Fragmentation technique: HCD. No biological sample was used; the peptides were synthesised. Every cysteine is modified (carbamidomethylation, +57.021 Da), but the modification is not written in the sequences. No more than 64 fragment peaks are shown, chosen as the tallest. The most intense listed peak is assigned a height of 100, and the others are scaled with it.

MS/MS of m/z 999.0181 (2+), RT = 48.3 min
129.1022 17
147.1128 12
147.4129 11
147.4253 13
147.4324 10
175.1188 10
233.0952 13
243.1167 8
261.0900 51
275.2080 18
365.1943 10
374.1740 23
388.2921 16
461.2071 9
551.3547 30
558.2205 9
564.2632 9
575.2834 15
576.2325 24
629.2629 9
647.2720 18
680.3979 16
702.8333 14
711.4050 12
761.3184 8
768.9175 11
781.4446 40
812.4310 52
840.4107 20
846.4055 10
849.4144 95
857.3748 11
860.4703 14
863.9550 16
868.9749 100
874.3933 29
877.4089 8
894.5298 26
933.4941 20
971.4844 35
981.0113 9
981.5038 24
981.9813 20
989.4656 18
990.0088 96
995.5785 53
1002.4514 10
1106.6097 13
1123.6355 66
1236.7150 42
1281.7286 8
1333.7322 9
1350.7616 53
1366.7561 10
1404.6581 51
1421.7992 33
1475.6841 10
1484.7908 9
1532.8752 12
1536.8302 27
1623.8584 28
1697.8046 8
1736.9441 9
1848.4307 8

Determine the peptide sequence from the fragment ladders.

The 2+ precursor ion, m/z 999.0181, has neutral mass 1996.022 Da.

y series, reading in from the C-terminus, initial value water plus a proton (19.018):
y1 147.1128: +128.0950 = K
y2 275.2080: +128.0952 = K
y3 388.2921: +113.0841 = L/I
y4 551.3547: +163.0626 = Y
y5 680.3979: +129.0432 = E
y6 781.4446: +101.0467 = T
y7 894.5298: +113.0852 = L/I
y8 995.5785: +101.0487 = T
y9 1123.6355: +128.0570 = Q
y10 1236.7150: +113.0795 = L/I
y11 1350.7616: +114.0466 = N
y12 1421.7992: +71.0376 = A
y13 1536.8302: +115.0310 = D
y14 1623.8584: +87.0282 = S
y15 1736.9441: +113.0857 = L/I
Interval from the last y ion to the full peptide (MH+): 260.08 = tentatively E + M, order unknown

b ions, from the N-terminus, starting at a proton (1.007):
b2 261.0900: +260.0827 = tentatively E + M, order unknown
b3 374.1740: +113.0840 = L/I
b4 461.2071: +87.0331 = S
b5 576.2325: +115.0254 = D
b6 647.2720: +71.0395 = A
b7 761.3184: +114.0464 = N
b8 874.3933: +113.0749 = L/I
b9 1002.4514: +128.0581 = Q

That gives {260.0827}LSDANLQTLTEYLKK; these steps do not settle the rest. L = Leu or Ile.

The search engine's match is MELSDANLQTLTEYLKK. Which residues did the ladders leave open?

260.0827: ME, 260.083 by calculation
The whole peptide comes to 1996.019 Da, against 1996.022 measured.

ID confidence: 99%
Peak assignments: 868.9749 is y15++, 990.0088 is precursor-H2O++, 1123.6355 is y9+, 995.5785 is y8+, 1350.7616 is y11+, 812.4310 is y14++, 261.0900 is b2+, 1236.7150 is y10+, 781.4446 is y6+, 1421.7992 is y12+, 551.3547 is y4+, 874.3933 is b8+, 1623.8584 is y14+, 1536.8302 is y13+, 894.5298 is y7+, 576.2325 is b5+, 374.1740 is b3+, 933.4941 is y16++, 275.2080 is y2+, 647.2720 is b6+, 129.1022 is y1-H2O+, 388.2921 is y3+, 680.3979 is y5+, 233.0952 is a2+, 1106.6097 is y9-NH3+, 147.1128 is y1+, 711.4050 is y12++, 857.3748 is b8-NH3+, 768.9175 is y13++, 1002.4514 is b9+, 846.4055 is a8+, 461.2071 is b4+, 1333.7322 is y11-NH3+, 558.2205 is b5-H2O+, 629.2629 is b6-H2O+, 1736.9441 is y15+, 761.3184 is b7+